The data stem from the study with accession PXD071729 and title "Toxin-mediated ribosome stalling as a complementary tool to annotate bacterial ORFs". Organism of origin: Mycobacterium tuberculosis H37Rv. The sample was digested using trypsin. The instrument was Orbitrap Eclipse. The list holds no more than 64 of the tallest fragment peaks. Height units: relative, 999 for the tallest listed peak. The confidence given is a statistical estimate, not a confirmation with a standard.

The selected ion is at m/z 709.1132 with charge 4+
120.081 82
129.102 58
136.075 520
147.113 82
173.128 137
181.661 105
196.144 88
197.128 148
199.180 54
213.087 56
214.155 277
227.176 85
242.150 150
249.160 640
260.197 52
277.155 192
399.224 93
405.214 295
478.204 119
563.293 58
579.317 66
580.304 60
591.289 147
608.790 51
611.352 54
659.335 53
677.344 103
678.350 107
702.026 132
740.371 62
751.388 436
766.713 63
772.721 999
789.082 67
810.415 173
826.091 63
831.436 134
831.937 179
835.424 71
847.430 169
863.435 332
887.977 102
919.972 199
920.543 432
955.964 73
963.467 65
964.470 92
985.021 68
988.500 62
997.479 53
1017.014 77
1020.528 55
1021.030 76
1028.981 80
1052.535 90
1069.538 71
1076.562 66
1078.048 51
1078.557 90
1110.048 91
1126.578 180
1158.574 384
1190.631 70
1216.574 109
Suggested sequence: YLQIPDAGHLGFFERPEAVNTAM(ox)LK
ID confidence: 99%
Mods: oxidation on M23; Monoisotopic mass: 2832.4269 Da; Precursor mass error: -1.1 ppm; Matched intensity: 67%; Bonds covered: 12 of 24; Source protein: Putative non-heme bromoperoxidase BpoC (bpoC, P9WNH1); Protein positions: 231-255; Organism: Mycobacterium tuberculosis; Order not fixed by the main ion series: Y1-L2, G11-N20, T21-M23
Assigned peaks: imm F = 120.08, y1-18 = 129.10, imm Y = 136.08, y1 = 147.11, internal-PD = 213.09, internal-LQ-28 = 214.16, internal-LQ = 242.15, a2 = 249.16, y2 = 260.20, b2 = 277.16, b3 = 405.21, internal-PDAGH = 478.20, y5 = 579.32, internal-PDAGHL = 591.29, y17^3+ = 659.34, y18^3+ = 678.35, y19^3+ = 702.03, y20^3+ = 740.37, y21^3+ = 772.72, y22^3+ = 810.42, y15-64^2+ = 831.44, y15-64^2+ 13C = 831.94, y15^2+ = 863.44, y16-64^2+ = 887.98, y16^2+ = 919.97, y18-64^2+ = 985.02, y17^2+ = 988.50, y18^2+ = 1017.01, y19^2+ = 1052.54, y20-64^2+ = 1078.05, y20-64^2+ 13C = 1078.56, y20^2+ = 1110.05, y21-64^2+ = 1126.58, y21^2+ = 1158.57